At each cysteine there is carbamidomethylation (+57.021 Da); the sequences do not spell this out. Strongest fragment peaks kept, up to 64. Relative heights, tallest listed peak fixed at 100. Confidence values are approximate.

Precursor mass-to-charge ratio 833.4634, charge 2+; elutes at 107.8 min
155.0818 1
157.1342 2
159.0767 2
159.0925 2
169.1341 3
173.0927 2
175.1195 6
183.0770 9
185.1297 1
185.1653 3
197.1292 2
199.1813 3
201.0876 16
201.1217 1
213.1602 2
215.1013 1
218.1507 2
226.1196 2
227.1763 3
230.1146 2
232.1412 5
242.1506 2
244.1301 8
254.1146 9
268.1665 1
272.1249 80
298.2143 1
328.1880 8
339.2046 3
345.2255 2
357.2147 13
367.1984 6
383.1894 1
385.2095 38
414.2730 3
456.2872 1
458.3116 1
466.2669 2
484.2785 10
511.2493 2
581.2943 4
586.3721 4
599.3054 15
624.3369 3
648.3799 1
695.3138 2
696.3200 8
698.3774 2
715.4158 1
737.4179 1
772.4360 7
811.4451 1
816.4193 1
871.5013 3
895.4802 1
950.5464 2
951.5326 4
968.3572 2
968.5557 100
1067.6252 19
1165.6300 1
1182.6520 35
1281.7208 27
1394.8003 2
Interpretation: (ac)-TGAIVDVPVGEQILGR, probability 0.85 or something else, probability 0.15
Mods: acetylation on the N-terminus | Formula: C73H124N20O24 | Theoretical neutral mass: 1664.9097 Da | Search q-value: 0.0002 | Source protein: ATP synthase subunit alpha (692926, Q2F5T3) | Residues: 132-147 | Taxon: Bombyx mori | Neutral mass: 1664.912 Da | Order not fixed by the main ion series: T1-G2
Annotated peaks:
- 157.1342: internal AI-CO
- 169.1341: internal VP-CO
- 173.0927: a2
- 175.1195: y1
- 183.0770: b2-H2O
- 185.1297: internal AI
- 185.1653: internal IV-CO
- 197.1292: internal VP
- 199.1813: internal IL-CO
- 201.0876: b2
- 213.1602: internal IV
- 215.1013: internal VD
- 227.1763: internal IL
- 232.1412: y2
- 242.1506: internal QI
- 244.1301: a3
- 254.1146: b3-H2O
- 272.1249: b3
- 328.1880: internal IVD
- 345.2255: y3
- 357.2147: a4
- 367.1984: b4-H2O
- 385.2095: b4
- 458.3116: y4
- 466.2669: b5-H2O
- 484.2785: b5
- 511.2493: internal PVGEQ
- 581.2943: b6-H2O
- 586.3721: y5
- 599.3054: b6
- 624.3369: internal PVGEQI
- 698.3774: b7
- 715.4158: y6
- 772.4360: y7
- 871.5013: y8
- 950.5464: y9-H2O
- 968.5557: y9
- 1067.6252: y10
- 1165.6300: y11-NH3
- 1182.6520: y11
- 1281.7208: y12
- 1394.8003: y13

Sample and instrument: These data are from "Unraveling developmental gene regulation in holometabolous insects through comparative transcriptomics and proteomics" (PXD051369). The sample was taken from Bombyx mori. Sample details: material: whole animal; time: pupa, day 3 post-pupation; stage: pupa. The protease here was trypsin. Measured on Orbitrap Exploris 480 (HCD).